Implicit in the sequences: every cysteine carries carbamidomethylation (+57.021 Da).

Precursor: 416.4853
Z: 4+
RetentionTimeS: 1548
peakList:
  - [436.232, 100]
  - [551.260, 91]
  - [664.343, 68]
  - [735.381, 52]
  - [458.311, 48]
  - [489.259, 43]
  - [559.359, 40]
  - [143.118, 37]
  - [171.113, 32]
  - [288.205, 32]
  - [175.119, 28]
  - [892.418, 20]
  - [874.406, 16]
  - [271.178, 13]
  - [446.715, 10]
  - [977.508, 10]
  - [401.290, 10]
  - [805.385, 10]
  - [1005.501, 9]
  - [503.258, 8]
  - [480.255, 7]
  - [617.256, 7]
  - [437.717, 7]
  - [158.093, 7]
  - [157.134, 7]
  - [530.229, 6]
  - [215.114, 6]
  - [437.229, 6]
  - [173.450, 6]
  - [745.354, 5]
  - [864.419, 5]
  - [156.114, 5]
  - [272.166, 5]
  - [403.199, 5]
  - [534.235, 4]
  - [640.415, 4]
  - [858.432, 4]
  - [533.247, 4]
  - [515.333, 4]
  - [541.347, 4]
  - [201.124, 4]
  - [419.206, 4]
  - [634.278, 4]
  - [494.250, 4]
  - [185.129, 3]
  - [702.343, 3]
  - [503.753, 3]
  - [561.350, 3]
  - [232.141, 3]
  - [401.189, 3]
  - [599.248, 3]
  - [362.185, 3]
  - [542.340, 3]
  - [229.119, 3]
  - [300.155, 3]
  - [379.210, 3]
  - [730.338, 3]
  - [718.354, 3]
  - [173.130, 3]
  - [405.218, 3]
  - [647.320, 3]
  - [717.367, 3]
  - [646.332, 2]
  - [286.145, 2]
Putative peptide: FKEREDSIVTGIIR [high, 99%]
Modifications: none
Calculated monoisotopic mass: 1661.9101 Da
Bond coverage: 9 of 13
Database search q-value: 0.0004
Organism: Fusobacterium nucleatum
Precursor neutral mass: 1661.912 Da
Order not shown by the fragments: F1-E3, R4-D6
Peaks accounted for:
  458.311 y4
  559.359 y5
  288.205 y2
  175.119 y1
  892.418 b7
  874.406 b7-H2O
  271.178 y2-NH3
  446.715 b7++
  977.508 a8
  401.290 y3
  805.385 b6
  1005.501 b8
  503.258 b8++
  437.717 b7-H2O++
  158.093 y1-NH3
  403.199 b6++
  640.415 y6-H2O
  541.347 y5-H2O
  494.250 b8-H2O++
  542.340 y5-NH3
  405.218 b3

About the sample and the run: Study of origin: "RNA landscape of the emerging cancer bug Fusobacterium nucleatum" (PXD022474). This sample is of Fusobacterium nucleatum subsp. nucleatum ATCC 23726 origin. Enzymatic digestion was performed using trypsin. Spectra from Orbitrap Fusion, fragmentation method HCD.